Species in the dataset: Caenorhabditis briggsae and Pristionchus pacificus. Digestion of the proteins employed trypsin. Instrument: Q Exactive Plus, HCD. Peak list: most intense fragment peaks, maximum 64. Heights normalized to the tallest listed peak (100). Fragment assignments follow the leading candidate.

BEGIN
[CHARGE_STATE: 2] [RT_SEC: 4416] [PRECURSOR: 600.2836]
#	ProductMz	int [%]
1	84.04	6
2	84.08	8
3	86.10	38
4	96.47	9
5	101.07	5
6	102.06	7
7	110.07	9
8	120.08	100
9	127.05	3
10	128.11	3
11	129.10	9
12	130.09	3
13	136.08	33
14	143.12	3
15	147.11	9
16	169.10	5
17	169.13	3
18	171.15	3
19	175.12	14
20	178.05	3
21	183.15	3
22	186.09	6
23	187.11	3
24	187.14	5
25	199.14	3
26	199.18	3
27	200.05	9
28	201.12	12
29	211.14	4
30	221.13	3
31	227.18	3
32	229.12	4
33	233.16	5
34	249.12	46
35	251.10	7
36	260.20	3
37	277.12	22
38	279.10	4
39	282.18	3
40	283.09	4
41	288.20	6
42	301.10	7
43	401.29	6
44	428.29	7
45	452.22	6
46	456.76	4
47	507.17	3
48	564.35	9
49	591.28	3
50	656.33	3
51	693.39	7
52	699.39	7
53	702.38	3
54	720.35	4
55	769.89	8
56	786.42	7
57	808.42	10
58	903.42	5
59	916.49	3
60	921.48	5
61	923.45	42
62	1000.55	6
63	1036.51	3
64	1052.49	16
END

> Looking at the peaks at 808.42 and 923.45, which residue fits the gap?
Taking the difference yields 115.03, in agreement with aspartate (D), residue mass 115.03.

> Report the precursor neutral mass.
By the relation M = (m/z − 1.00728) × 2, M is 1198.553 Da.

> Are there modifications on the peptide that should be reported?
The answer is no.

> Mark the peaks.
mz,ion
175.12,y1
288.20,y2
401.29,y3
564.35,y4
693.39,y5
808.42,y6
923.45,y7
1052.49,y8
277.12,b2
507.17,b4
249.12,a2
591.28,p-H2O++
199.18,int LL-CO
227.18,int LL
84.04,imm(E-H2O)
86.10,imm(L/I)
102.06,imm(E)
120.08,imm(F)
136.08,imm(Y)

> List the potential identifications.
FEDDEYLLR (99%)